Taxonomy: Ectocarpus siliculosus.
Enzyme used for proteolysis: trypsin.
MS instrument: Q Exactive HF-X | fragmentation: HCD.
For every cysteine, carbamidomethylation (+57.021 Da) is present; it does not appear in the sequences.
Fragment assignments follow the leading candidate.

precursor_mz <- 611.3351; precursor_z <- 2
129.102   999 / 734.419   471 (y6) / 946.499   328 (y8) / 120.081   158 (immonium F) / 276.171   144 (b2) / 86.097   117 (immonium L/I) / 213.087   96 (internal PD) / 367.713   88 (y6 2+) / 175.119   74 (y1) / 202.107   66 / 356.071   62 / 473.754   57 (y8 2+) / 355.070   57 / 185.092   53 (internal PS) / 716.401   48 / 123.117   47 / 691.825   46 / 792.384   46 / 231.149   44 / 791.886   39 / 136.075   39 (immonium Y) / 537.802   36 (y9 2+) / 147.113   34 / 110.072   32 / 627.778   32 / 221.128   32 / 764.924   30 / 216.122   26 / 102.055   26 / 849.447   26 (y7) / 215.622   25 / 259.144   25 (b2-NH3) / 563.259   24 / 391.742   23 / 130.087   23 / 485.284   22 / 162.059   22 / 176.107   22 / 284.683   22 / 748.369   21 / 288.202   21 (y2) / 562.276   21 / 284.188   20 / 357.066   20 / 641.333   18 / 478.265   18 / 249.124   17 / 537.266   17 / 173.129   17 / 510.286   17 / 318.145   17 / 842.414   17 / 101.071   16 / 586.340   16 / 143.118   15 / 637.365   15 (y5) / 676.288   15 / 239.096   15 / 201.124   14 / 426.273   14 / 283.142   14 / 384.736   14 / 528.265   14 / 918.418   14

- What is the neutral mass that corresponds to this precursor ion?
  Mass (neutral) 1220.656 Da, computed as (m/z − 1.00728) × 2.

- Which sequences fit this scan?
  FKPDPSVYLR
Conf.: confident, 99%

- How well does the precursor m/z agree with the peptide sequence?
  The theoretical value, m/z 611.3350, yields a relative error of +0.2 ppm.